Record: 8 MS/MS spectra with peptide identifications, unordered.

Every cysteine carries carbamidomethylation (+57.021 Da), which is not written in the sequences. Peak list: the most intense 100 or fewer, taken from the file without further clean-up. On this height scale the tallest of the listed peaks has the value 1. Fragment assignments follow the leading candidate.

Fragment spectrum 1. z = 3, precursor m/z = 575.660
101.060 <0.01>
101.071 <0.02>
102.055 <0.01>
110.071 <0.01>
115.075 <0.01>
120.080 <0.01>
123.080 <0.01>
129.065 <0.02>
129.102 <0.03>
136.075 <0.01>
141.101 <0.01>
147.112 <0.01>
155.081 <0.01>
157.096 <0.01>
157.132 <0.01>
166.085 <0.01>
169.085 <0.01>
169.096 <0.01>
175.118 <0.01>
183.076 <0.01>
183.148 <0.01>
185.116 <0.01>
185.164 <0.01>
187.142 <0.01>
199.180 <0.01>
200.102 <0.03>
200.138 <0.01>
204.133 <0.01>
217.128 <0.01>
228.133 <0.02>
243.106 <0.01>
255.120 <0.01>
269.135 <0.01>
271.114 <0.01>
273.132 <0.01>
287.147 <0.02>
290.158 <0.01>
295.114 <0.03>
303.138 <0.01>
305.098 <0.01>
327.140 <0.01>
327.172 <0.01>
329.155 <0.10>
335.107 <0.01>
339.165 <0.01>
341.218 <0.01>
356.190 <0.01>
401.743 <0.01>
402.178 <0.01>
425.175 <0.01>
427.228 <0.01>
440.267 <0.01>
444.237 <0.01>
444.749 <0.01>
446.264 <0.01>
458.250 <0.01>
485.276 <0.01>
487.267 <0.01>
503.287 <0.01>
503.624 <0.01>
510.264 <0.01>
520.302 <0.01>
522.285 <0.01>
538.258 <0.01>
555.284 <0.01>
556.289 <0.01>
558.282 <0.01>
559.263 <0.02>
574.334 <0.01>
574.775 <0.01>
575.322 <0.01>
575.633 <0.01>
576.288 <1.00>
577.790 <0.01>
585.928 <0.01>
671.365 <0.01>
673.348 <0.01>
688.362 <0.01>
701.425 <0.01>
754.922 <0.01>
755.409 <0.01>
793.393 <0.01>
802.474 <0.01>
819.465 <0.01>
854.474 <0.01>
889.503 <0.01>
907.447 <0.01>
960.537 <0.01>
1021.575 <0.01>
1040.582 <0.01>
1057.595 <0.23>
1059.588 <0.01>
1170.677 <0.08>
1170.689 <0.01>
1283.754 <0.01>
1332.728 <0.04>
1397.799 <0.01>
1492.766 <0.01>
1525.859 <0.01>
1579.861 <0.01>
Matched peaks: 101.071 is a2+, 129.065 is b2+, 129.102 is y1-H2O+, 147.112 is y1+, 200.102 is b3+, 204.133 is y2+, 228.133 is AVG internal, 341.218 is NII internal, 356.190 is QNI internal, 401.743 is y9++, 425.175 is b5-NH3+, 427.228 is AQNI internal, 520.302 is y12-H2O++, 538.258 is b6-NH3+, 555.284 is b6+, 701.425 is y8+, 754.922 is y16-NH3++, 802.474 is y9+, 889.503 is y10+, 960.537 is y11+, 1057.595 is y12+, 1170.689 is y13+, 1283.754 is y14+, 1397.799 is y15+, 1525.859 is y16+, 1579.861 is y17-NH3+
Hits:
1. GAAQNIIPASTGAAKAVGK - 0.99
Theoretical neutral mass: 1723.9581 Da; Measured neutral mass: 1723.958 Da

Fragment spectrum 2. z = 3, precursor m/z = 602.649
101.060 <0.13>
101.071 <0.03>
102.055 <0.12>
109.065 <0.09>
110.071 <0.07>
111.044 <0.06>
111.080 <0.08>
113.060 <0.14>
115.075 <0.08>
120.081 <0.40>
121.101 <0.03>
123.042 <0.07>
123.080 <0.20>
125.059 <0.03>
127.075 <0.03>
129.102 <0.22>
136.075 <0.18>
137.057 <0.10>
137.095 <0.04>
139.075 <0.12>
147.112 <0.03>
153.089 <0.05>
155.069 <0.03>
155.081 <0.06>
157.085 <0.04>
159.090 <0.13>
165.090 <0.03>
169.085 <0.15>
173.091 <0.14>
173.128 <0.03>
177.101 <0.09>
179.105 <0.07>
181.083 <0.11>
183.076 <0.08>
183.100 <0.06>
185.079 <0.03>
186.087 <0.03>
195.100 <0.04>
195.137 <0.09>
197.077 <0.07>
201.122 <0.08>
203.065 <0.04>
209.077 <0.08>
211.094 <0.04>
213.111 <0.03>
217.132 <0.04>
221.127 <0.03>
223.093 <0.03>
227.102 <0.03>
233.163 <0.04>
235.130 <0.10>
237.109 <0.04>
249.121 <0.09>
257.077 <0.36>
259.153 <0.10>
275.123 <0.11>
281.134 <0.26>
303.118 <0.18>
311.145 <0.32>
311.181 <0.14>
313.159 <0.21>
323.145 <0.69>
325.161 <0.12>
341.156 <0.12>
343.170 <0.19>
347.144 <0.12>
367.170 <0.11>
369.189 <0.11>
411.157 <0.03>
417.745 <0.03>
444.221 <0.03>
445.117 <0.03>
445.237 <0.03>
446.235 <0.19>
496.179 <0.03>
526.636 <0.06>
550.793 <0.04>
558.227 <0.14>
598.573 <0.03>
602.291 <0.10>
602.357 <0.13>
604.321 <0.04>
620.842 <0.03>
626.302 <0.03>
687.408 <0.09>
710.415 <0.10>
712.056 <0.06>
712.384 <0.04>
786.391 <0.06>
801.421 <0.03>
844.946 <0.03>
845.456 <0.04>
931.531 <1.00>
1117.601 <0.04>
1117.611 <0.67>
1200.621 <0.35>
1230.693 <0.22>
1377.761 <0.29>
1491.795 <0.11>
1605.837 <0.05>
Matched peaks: 102.055 is a1+, 120.081 is F immonium, 159.090 is W immonium, 173.091 is a2+, 183.076 is b2-H2O+, 411.157 is b4-H2O+, 417.745 is y7++, 446.235 is y4+, 550.793 is y9-NH3++, 558.227 is b5-H2O+, 687.408 is y6+, 931.531 is y8+, 1117.611 is y9+, 1230.693 is y10+, 1377.761 is y11+, 1491.795 is y12+, 1605.837 is y13+
Hits:
1. EANNFLWPFKLSSPR - 0.99
Theoretical neutral mass: 1804.9261 Da; Measured neutral mass: 1804.925 Da

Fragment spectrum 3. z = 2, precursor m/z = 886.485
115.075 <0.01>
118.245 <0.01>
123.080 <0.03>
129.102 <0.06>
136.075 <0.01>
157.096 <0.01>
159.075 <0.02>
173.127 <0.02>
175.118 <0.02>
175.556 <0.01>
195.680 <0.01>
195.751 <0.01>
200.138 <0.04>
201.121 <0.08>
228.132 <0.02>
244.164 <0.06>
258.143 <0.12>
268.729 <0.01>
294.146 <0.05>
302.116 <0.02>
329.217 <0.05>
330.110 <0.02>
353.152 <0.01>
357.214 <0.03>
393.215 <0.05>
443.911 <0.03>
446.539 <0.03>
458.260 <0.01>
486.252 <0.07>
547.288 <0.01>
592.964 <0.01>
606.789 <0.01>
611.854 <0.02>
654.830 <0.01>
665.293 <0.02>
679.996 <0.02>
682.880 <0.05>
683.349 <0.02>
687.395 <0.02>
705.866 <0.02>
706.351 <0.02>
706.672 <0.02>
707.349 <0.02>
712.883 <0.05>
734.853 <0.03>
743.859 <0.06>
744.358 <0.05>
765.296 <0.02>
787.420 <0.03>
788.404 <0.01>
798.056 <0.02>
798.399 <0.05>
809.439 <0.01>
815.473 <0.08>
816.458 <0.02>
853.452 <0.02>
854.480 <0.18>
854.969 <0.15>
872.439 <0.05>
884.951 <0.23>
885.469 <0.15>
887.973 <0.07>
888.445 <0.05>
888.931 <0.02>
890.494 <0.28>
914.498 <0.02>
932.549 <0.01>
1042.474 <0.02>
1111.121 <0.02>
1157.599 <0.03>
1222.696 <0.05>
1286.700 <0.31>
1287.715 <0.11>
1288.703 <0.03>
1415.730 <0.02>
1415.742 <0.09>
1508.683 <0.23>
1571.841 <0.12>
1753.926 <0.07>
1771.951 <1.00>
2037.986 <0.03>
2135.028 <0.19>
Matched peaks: 129.102 is y1-H2O+, 173.127 is a2+, 201.121 is b2+, 258.143 is b3+, 294.146 is y2+, 329.217 is a4+, 357.214 is b4+, 393.215 is y3+, 458.260 is y9-NH3++, 486.252 is b5+, 854.480 is precursor-CH4SO++, 932.549 is y9+, 1286.700 is y13+, 1415.742 is y14+, 1571.841 is y16+, 1771.951 is precursor+
Hits:
1. TVGVEPAADGKGVVVVM[+15.9949]K - 0.90
Theoretical neutral mass: 1770.9550 Da; Measured neutral mass: 1770.955 Da

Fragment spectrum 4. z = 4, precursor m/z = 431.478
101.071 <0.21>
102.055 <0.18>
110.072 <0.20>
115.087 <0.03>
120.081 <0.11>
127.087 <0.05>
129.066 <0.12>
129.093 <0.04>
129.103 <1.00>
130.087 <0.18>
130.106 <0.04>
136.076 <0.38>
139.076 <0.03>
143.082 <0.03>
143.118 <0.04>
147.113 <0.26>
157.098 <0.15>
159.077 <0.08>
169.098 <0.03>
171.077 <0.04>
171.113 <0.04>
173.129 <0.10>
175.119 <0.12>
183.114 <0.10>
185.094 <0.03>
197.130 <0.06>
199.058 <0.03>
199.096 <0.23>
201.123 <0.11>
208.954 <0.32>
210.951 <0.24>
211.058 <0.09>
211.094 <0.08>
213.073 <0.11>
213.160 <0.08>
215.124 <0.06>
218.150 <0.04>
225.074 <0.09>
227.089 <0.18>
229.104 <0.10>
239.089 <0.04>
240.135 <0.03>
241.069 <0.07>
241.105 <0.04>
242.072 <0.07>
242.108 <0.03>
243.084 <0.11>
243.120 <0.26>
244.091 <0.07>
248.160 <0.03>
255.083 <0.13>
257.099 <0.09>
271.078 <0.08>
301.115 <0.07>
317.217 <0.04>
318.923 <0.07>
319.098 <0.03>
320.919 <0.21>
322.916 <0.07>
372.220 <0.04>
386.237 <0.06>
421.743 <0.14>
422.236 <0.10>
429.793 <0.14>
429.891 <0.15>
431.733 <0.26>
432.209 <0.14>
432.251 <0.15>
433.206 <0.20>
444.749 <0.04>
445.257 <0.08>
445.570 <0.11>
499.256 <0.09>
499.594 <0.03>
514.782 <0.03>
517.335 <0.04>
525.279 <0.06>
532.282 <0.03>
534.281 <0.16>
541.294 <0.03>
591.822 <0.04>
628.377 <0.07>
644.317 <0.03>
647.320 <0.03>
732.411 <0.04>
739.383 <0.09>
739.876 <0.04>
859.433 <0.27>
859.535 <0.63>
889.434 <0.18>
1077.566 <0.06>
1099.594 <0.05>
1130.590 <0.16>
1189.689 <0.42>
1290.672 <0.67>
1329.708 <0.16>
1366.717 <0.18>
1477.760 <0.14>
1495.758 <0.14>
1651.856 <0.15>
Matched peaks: 101.071 is a2+, 102.055 is E immonium, 110.072 is H immonium, 120.081 is F immonium, 129.066 is b2+, 129.103 is y1-H2O+, 130.087 is y1-NH3+, 130.106 is y1-H2O+ isotope, 147.113 is y1+, 248.160 is y2+, 499.256 is y13+++, 499.594 is y13+++ isotope, 525.279 is y9-H2O++, 532.282 is y14+++, 534.281 is y9++, 732.411 is y6+, 739.383 is y13-H2O++, 739.876 is y13-NH3++, 1366.717 is y12+, 1477.760 is y13-H2O+, 1495.758 is y13+, 1651.856 is y15+
Hits:
1. AGVENGKPTHFTVHTK - 0.99
Theoretical neutral mass: 1721.8849 Da; Measured neutral mass: 1721.883 Da

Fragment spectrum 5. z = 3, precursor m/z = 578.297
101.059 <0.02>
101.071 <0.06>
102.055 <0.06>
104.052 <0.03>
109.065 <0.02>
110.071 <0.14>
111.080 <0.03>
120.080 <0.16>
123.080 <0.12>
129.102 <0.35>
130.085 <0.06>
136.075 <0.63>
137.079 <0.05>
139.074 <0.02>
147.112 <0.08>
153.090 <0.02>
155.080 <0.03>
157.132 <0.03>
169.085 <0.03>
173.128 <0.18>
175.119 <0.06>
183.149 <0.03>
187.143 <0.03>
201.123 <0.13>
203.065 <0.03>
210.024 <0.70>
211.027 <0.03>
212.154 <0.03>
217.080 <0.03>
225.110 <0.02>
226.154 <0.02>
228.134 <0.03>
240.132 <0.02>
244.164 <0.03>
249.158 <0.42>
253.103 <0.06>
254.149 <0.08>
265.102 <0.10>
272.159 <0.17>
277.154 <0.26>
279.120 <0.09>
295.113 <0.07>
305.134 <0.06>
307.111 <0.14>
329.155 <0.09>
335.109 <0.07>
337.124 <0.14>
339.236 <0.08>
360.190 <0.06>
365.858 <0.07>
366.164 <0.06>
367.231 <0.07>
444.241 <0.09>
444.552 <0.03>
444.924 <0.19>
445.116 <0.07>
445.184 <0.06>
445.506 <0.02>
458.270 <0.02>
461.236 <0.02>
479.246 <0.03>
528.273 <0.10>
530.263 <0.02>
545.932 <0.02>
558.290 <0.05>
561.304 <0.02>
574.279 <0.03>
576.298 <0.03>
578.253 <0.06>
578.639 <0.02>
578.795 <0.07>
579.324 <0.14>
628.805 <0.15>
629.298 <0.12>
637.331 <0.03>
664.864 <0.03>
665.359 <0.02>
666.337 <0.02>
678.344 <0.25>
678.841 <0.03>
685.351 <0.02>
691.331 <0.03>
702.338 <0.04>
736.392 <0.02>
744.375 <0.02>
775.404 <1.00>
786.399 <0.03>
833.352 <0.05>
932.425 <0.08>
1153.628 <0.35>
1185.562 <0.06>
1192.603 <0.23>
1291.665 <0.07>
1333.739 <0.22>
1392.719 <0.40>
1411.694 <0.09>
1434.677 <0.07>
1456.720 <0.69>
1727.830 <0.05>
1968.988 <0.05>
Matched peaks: 104.052 is M immonium, 120.080 is F immonium, 129.102 is y1-H2O+, 130.085 is y1-NH3+, 136.075 is Y immonium, 137.079 is Y immonium isotope, 147.112 is y1+, 249.158 is a2+, 254.149 is TVA-H2O internal, 272.159 is TVA internal, 277.154 is b2+, 360.190 is b3-H2O+, 628.805 is y11++, 678.344 is y12++, 678.841 is y12++ isotope, 1185.562 is y10+, 1192.603 is y11-CH4SO+, 1392.719 is y13-CH4SO+, 1456.720 is y13+
Hits:
1. YLTVATVFRGPM[+15.9949]SM[+15.9949]K - 0.90
Theoretical neutral mass: 1731.8688 Da; Measured neutral mass: 1731.869 Da

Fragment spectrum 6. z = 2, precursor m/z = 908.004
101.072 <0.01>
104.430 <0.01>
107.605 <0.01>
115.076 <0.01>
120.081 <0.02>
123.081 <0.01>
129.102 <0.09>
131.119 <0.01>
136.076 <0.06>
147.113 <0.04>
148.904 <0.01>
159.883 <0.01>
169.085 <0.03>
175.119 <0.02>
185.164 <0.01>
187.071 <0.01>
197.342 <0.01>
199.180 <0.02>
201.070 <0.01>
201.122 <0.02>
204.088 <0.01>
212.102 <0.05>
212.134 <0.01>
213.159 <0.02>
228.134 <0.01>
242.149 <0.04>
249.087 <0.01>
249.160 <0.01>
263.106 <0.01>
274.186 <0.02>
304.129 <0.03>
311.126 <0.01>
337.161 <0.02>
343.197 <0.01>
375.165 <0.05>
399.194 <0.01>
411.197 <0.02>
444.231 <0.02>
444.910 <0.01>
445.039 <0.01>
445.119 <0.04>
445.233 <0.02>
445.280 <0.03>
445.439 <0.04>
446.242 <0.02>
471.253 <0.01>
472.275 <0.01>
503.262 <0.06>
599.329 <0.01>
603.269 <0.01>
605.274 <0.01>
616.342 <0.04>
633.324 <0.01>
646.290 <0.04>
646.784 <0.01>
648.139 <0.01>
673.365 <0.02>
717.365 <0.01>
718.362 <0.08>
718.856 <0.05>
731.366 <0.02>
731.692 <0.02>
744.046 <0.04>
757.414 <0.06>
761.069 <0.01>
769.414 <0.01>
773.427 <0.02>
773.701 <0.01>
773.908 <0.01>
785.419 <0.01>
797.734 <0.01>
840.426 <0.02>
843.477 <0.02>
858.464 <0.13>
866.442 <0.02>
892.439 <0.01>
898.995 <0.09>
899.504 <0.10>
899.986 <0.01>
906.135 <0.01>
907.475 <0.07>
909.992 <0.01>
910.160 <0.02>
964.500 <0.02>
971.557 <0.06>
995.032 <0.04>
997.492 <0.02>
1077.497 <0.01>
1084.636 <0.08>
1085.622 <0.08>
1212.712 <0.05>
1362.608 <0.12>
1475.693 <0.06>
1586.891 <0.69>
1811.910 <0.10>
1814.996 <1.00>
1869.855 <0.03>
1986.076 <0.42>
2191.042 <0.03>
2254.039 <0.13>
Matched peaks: 136.076 is Y immonium, 175.119 is y1+, 201.122 is a2+, 375.165 is PNY internal, 503.262 is PNYK internal, 603.269 is b5+, 616.342 is PNYKL internal, 731.366 is b6+, 757.414 is y7+, 785.419 is y14-NH3++, 843.477 is y15++, 858.464 is y8+, 898.995 is precursor-H2O++, 899.504 is precursor-H2O++ isotope, 971.557 is y9+, 1084.636 is y10+, 1212.712 is y11+, 1586.891 is y14+, 1814.996 is precursor+
Hits:
1. EVPNYKLITPAVVSER - 0.99
Theoretical neutral mass: 1813.9938 Da; Measured neutral mass: 1813.993 Da

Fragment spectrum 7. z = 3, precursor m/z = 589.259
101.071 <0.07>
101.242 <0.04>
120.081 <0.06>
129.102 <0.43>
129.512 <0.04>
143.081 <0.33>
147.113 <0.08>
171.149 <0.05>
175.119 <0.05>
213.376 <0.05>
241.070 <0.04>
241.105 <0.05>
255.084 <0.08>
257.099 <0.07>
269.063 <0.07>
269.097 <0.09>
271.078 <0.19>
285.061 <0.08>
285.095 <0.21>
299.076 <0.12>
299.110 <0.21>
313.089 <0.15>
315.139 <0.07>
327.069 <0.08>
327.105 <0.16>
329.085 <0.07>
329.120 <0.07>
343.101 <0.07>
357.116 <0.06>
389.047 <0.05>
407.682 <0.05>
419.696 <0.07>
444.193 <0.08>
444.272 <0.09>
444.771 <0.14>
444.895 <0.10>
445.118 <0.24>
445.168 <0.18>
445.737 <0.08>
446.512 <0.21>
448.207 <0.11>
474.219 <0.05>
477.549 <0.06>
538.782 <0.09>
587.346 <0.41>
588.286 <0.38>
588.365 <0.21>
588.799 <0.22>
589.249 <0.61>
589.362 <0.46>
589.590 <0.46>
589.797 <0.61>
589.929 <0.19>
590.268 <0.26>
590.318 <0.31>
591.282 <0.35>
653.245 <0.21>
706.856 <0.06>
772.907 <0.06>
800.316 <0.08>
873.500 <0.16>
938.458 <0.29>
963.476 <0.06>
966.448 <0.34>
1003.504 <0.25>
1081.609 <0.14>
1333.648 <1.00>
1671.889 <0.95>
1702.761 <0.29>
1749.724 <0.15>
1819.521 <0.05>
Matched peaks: 101.071 is Q immonium, 120.081 is F immonium, 175.119 is y1+, 419.696 is b9++, 448.207 is b10++, 589.249 is y5-CH4SO+, 653.245 is y5+, 800.316 is y6+, 966.448 is b11+
Hits:
1. GGGTHRSGQGAFGNM[+15.9949]CR - 0.90
Theoretical neutral mass: 1764.7533 Da; Measured neutral mass: 1764.755 Da

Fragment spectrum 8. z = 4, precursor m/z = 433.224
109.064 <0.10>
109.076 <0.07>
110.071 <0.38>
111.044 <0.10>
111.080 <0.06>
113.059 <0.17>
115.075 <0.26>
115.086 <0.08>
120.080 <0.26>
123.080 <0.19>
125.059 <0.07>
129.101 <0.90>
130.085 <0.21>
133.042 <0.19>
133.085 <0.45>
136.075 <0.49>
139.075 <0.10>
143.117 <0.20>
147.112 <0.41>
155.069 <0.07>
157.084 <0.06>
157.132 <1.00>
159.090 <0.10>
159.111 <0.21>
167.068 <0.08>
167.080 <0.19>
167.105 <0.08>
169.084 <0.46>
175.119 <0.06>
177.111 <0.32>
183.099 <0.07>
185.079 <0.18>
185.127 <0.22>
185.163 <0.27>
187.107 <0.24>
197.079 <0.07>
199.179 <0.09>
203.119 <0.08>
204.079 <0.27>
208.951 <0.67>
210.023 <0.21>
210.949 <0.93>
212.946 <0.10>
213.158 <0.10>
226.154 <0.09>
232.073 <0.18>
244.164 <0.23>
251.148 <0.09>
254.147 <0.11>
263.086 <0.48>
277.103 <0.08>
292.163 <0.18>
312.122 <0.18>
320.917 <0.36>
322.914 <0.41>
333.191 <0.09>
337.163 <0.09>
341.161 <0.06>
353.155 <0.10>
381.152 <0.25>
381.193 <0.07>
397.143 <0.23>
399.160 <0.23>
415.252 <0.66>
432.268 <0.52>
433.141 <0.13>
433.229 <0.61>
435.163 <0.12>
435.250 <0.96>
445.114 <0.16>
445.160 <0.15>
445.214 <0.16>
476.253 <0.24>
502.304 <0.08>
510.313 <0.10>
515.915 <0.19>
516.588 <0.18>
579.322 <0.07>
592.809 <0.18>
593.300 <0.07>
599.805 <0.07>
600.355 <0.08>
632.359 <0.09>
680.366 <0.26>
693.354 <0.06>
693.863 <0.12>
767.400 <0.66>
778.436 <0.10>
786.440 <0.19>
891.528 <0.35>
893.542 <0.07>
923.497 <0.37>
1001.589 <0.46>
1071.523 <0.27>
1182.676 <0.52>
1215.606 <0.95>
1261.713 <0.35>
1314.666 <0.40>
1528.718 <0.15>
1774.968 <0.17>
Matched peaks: 110.071 is H immonium, 129.101 is y1-H2O+, 130.085 is y1-NH3+, 133.042 is C(cam) immonium, 136.075 is Y immonium, 147.112 is y1+, 157.132 is a2+, 159.090 is W immonium, 185.127 is b2+, 251.148 is y4++, 515.915 is y12+++, 693.354 is y11++, 786.440 is y6+, 923.497 is y7+, 1215.606 is y9+, 1314.666 is y10+, 1528.718 is y12-NH3+
Hits:
1. ALCAVYEHWVPKEK - 0.99
Theoretical neutral mass: 1728.8658 Da; Measured neutral mass: 1728.867 Da

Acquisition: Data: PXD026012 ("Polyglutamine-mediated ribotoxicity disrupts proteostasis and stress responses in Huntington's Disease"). Species in the dataset: Homo sapiens and Mus musculus. Proteins were digested with trypsin. Where isotope peaks gave a fragment's charge, it was converted to its singly charged m/z.